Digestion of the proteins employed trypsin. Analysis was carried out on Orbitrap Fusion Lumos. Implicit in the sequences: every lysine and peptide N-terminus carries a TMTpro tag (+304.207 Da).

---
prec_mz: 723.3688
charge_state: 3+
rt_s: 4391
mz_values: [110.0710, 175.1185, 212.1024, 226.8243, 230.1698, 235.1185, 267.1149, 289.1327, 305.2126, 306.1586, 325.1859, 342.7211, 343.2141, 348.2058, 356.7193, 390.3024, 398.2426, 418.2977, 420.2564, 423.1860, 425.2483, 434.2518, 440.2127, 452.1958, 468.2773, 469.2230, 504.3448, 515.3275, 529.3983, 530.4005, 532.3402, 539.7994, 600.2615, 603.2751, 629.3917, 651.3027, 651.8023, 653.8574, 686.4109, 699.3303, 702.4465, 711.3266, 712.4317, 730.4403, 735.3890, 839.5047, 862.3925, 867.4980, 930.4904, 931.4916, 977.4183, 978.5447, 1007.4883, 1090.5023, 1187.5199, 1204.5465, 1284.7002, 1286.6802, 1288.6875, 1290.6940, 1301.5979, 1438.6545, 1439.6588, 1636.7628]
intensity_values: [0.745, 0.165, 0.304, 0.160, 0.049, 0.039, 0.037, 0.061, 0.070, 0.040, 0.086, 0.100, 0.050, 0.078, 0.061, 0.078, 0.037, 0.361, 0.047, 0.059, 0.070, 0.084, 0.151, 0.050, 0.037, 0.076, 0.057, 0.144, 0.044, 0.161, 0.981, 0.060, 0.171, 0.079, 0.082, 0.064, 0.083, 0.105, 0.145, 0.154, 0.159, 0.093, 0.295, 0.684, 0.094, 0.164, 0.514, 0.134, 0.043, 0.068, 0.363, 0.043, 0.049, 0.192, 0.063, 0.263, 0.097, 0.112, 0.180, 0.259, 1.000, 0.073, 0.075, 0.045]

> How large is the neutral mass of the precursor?
In daltons, 2167.085, from (m/z − 1.00728) × 3.

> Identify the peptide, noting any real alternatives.
  LNPTHPNIDYVMYMR (confidence 99%)

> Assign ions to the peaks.
175.1185	y1
306.1586	y2
469.2230	y3
600.2615	y4
699.3303	y5
862.3925	y6
977.4183	y7
1090.5023	y8
1204.5465	y9
1301.5979	y10
651.3027	y10^2+
1438.6545	y11
1636.7628	y13
418.2977	b1
532.3402	b2
629.3917	b3
730.4403	b4
867.4980	b5
434.2518	b5^2+
539.7994	b7^2+
653.8574	b9^2+
735.3890	b10^2+
289.1327	y2-NH3
452.1958	y3-NH3
423.1860	y6-NH3^2+
1187.5199	y9-NH3
712.4317	b4-H2O
425.2483	b5-H2O^2+
1288.6875	b9-H2O
390.3024	a1
504.3448	a2
702.4465	a4
839.5047	a5
212.1024	NP internal
235.1185	HP internal
325.1859	PNI internal
440.2127	PNID internal
603.2751	PNIDY internal
110.0710	imm H
305.2126	intact tag
651.8023	y10^2+ iso1
1439.6588	y11 iso1